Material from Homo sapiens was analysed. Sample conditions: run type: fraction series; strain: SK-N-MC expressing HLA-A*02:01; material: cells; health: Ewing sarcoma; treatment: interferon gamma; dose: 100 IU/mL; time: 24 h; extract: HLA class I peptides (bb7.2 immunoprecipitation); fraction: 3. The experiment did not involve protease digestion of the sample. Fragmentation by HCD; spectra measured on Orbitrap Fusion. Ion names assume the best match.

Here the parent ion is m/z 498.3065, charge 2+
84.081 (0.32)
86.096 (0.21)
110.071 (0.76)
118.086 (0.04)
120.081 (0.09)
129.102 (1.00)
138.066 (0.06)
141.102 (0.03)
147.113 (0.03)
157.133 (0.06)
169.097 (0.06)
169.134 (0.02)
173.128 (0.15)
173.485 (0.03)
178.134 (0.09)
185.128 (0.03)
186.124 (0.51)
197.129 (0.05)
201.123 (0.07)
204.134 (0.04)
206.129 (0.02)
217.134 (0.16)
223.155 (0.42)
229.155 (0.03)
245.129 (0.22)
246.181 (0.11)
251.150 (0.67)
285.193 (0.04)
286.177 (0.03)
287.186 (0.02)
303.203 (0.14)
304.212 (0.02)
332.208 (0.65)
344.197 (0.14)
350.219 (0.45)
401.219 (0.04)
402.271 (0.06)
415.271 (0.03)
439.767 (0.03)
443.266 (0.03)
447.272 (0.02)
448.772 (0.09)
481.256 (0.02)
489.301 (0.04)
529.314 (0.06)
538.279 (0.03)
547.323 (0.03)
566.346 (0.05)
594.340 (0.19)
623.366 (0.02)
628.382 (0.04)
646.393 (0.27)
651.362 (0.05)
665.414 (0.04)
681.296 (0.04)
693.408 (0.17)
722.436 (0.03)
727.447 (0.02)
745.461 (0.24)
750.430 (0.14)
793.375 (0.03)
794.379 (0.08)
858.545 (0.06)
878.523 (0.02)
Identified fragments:
118.086  y1
246.181  y2
303.203  y3
402.271  y4
646.393  y6
745.461  y7
858.545  y8
251.150  b2
350.219  b3
447.272  b4
594.340  b5
693.408  b6
750.430  b7
878.523  b8
439.767  b8 2+
229.155  y2-NH3
285.193  y3-H2O
286.177  y3-NH3
332.208  b3-H2O
223.155  a2
566.346  a5
665.414  a6
722.436  a7
489.301  parent-H2O 2+
169.134  internal-VP-CO
186.124  internal-GK
197.129  internal-VP
217.134  internal-PF-CO
245.129  internal-PF
344.197  internal-VPF
401.219  internal-PFVG
443.266  internal-VPFV
529.314  internal-PFVGK
84.081  imm. K-NH3
86.096  imm. L/I
110.071  imm. H
120.081  imm. F
Best match: HLVPFVGKV
Probability correct: 0.99
Mods: none
Chemical formula: C49H78N12O10
Calculated monoisotopic mass: 994.5964 Da
Backbone bonds with an ion: 8 of 8
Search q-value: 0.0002
Source protein: GTP cyclohydrolase 1 (GCH1, P30793)
Protein positions: 144-152
Order taken from the database: none